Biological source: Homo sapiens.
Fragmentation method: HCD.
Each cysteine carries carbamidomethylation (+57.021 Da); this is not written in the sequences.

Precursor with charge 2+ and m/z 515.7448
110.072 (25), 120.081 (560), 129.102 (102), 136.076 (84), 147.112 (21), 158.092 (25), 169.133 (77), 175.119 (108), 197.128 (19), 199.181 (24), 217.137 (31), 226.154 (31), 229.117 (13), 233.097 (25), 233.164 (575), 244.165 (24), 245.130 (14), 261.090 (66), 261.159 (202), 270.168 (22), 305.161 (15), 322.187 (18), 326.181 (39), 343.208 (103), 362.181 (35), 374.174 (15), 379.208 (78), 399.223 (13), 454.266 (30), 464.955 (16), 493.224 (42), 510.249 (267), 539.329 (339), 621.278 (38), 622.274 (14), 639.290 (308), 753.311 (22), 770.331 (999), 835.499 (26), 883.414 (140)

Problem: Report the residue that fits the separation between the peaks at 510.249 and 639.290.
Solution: They sit 129.041 apart, and that matches glutamate (E) (residue mass 129.043).

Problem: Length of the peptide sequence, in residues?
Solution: A total of 8 residues.

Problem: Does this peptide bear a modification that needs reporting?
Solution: No, none.

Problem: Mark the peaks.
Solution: 120.081 Imm-F, 158.092 y1-NH3, 175.119 y1, 217.137 int. LM-CO, 233.097 int. ME-CO, 233.164 a2, 245.130 int. LM, 261.090 int. ME, 261.159 b2, 305.161 y2-NH3, 322.187 y2, 362.181 y3-NH3, 374.174 int. LME, 379.208 y3, 493.224 y4-NH3, 510.249 y4, 621.278 y5-H2O, 639.290 y5, 753.311 y6-NH3, 770.331 y6, 883.414 y7

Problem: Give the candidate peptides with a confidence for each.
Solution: FLMEMGFR
Confidence: 0.99
Other candidates: n/a

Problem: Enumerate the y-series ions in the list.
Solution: y1, y2, y3, y4, y5, y6 and y7.

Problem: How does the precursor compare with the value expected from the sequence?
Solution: Theoretical m/z = 515.7461, thus error = -2.5 ppm.

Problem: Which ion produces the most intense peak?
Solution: m/z 770.331 corresponds to y6, i.e. the last 6 residues (MEMGFR), charge 1+.

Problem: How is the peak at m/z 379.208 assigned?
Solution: The ion y3 gives the peak at m/z 379.208; it corresponds to the last 3 residues (GFR), charge 1+.